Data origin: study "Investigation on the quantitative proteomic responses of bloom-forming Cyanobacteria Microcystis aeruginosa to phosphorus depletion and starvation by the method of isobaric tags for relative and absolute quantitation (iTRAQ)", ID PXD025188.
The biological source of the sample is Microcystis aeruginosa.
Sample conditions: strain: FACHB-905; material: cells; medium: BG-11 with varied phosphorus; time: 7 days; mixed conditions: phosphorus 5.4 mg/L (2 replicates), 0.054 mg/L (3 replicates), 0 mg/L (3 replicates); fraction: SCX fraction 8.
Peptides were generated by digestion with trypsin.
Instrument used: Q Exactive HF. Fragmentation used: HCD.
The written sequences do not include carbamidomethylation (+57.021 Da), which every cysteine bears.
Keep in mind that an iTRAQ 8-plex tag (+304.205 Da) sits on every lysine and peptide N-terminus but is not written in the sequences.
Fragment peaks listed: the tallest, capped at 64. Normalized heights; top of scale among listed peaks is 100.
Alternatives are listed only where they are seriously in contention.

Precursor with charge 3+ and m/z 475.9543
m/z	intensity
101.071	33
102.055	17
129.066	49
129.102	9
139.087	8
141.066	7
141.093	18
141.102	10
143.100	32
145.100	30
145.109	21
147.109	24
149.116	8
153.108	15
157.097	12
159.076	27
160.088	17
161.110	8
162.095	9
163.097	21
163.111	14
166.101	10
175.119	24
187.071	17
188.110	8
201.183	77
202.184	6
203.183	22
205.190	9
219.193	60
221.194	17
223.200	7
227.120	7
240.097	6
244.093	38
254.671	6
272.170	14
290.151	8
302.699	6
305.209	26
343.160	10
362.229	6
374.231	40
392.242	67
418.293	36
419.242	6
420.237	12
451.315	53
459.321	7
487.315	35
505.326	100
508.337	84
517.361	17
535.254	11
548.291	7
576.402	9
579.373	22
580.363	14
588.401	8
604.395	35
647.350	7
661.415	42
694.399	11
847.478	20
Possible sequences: {"SLVGADAGK": "secure, 99%"}
Mods: only the fixed ones
Source protein: Allophycocyanin beta subunit (apcB, B0JRU8)
Specificity: one end was not made by the enzyme
Assigned peaks:
505.326	b(2)
508.337	y(2)
392.242	b(1)
451.315	y(1)
661.415	b(4)
244.093	GAD internal
604.395	b(3)
487.315	b(2)-H2O
305.209	whole tag
579.373	y(3)
847.478	b(6)
694.399	y(4)
343.160	VGAD internal
576.402	a(3)
254.671	y(2)²⁺